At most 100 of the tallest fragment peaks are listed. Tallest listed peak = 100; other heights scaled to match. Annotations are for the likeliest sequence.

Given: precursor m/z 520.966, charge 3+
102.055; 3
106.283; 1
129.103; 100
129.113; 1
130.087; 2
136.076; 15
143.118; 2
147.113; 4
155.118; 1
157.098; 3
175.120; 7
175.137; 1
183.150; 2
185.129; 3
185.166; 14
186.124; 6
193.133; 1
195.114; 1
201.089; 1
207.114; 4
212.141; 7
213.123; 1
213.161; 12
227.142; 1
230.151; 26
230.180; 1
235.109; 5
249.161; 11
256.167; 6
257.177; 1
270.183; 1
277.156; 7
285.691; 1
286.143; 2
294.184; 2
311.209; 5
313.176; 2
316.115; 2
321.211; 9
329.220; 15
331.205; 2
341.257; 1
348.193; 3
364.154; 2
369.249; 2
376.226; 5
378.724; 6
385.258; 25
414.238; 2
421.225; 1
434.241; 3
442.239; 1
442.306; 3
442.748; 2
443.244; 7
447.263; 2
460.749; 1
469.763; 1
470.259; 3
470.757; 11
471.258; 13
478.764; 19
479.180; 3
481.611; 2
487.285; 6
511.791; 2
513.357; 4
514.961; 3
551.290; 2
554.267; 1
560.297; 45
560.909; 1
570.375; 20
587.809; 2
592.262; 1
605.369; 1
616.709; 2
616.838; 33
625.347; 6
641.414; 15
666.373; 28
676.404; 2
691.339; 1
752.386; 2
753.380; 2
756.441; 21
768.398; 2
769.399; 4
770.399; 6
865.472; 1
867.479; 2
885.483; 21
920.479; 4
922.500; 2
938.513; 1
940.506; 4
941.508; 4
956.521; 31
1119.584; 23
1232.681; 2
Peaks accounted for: 175.120: y1; 385.258: y3; 193.133: y3²⁺; 513.357: y4; 257.177: y4²⁺; 570.375: y5; 285.691: y5²⁺; 641.414: y6; 321.211: y6²⁺; 756.441: y7; 378.724: y7²⁺; 885.483: y8; 443.244: y8²⁺; 956.521: y9; 478.764: y9²⁺; 1119.584: y10; 560.297: y10²⁺; 1232.681: y11; 616.838: y11²⁺; 666.373: y12²⁺; 487.285: y13³⁺; 230.151: b2; 329.220: b3; 442.306: b4; 605.369: b5; 676.404: b6; 920.479: b8; 867.479: y8-H2O; 434.241: y8-H2O²⁺; 938.513: y9-H2O; 469.763: y9-H2O²⁺; 551.290: y10-H2O²⁺; 212.141: b2-H2O; 213.123: b2-NH3; 311.209: b3-H2O; 294.184: b5-H2O²⁺; 514.961: prec-H2O³⁺; 185.166: int VL-CO; 186.124: int GK; 201.089: int AE; 207.114: int YA-CO; 213.161: int VL; 235.109: int YA; 249.161: int LY-CO; 277.156: int LY; 316.115: int AED; 341.257: int KVL; 348.193: int LYA; 364.154: int YAE; 376.226: int VLY; 447.263: int VLYA; 479.180: int YAED; 102.055: immonium E; 129.113: immonium R; 136.076: immonium Y
Possible sequences:
1. TKVLYAEDAGKPLR (secure, 99%)
Share of listed intensity explained: 70%; Backbone bonds with an ion: 12 of 13; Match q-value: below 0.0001; From protein: NADH:ubiquinone oxidoreductase (C3Y92_00840, A0A4V0YQC9); Position in protein: 534-547; Precursor neutral mass: 1559.876 Da

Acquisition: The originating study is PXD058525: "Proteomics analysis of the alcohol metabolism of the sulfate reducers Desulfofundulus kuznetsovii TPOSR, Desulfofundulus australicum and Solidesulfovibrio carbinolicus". Experimental condition: material: cells; genotype: wild type; treatment: electron donor: methanol; dose: 20 mM; medium: sulfate basal medium with cobalt and vitamin B12; time: mid-exponential phase. Digestion of the proteins employed trypsin. Spectra were acquired by HCD fragmentation; the instrument was Orbitrap Exploris 480.